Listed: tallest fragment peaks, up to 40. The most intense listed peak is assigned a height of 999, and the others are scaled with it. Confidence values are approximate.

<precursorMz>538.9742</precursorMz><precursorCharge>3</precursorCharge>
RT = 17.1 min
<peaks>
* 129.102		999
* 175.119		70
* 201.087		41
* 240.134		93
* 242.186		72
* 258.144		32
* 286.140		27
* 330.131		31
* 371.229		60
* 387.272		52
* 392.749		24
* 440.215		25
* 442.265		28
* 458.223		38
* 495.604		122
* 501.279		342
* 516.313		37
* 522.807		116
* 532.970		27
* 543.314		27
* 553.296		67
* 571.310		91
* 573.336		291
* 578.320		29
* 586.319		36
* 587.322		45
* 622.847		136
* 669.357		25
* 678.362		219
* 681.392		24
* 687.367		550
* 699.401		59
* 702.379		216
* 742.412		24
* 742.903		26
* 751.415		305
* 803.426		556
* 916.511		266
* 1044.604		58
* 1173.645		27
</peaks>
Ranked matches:
1. IKEAEKITEGELVR: very strong
Mass error: +1.2 ppm
Bonds covered: 12 of 13
From protein: Uncharacterized protein (Amuc_1409, B2UKV9)
Residues: 110-123
Residues the ladder does not order: L12-V13
Assigned peaks:
y1: 175.12
y3: 387.27
y4: 516.31
y5: 573.34
y6: 702.38
y7: 803.43
y8: 916.51
y9: 1044.60
y9(2+): 522.81
y10: 1173.65
y10(2+): 587.32
y11(2+): 622.85
y12(2+): 687.37
y13(2+): 751.42
y13(3+): 501.28
b2: 242.19
b3: 371.23
b4: 442.27
b5: 571.31
b6: 699.40
y10-H2O(2+): 578.32
y12-H2O(2+): 678.36
y13-H2O(2+): 742.41
y13-NH3(2+): 742.90
b5-H2O: 553.30
b6-H2O: 681.39
a5: 543.31
parent-H2O(3+): 532.97
internal EA: 201.09
internal KE-H2O: 240.13
internal KE: 258.14
internal EAE: 330.13
internal KEAE: 458.22

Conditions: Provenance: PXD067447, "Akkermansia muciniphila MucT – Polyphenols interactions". Taxon: Akkermansia muciniphila ATCC BAA-835. Conditions of this sample: strain: MucT (ATCC BAA-835); material: cells; medium: basal medium; treatment: vehicle control; time: 12 h. The protease used was trypsin. Mass spectrometer: Orbitrap Exploris 480. Fragmentation method: HCD.